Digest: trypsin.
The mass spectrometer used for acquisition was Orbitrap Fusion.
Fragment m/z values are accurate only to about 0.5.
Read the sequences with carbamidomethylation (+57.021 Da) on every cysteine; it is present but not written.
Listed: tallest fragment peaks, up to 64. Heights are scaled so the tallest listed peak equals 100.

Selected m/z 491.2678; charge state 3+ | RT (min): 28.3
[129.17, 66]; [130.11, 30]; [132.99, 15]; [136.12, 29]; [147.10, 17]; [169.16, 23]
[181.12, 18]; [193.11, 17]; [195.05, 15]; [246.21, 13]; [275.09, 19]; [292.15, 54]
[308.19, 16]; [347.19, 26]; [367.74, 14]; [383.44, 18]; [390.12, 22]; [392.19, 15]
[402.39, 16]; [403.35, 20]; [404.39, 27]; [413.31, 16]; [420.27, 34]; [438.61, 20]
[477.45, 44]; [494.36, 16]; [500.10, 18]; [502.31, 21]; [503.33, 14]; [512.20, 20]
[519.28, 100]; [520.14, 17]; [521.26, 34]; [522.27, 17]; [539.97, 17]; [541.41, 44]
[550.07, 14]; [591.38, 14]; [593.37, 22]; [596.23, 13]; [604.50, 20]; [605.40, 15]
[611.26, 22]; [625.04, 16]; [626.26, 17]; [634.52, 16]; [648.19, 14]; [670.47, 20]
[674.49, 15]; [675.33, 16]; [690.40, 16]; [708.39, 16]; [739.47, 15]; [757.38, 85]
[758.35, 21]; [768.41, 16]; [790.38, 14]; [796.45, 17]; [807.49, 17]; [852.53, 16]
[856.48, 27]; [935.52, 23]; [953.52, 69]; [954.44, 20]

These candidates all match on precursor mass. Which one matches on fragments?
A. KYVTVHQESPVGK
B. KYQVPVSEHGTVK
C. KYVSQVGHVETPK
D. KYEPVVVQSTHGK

KYQVPVSEHGTVK, listed as B. Count the b and y ions that match: 8 for A, 14 for B, 4 for C and 5 for D.

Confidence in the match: very strong, 99%
Explained peaks:
  147.10 y1 +K
  246.21 y2 +V
  347.19 y3 +T
  404.39 y4 +G
  541.41 y5 +H
  670.47 y6 +E
  757.38 y7 +S
  856.48 y8 +V
  953.52 y9 +P
  477.45 y9²⁺
  292.15 b2 +KY
  420.27 b3 +Q
  519.28 b4 +V
  129.17 y1-H2O
  502.31 b4-NH3
  136.12 Imm-Y
  520.14 b4 iso1
  758.35 y7 iso1
  954.44 y9 iso1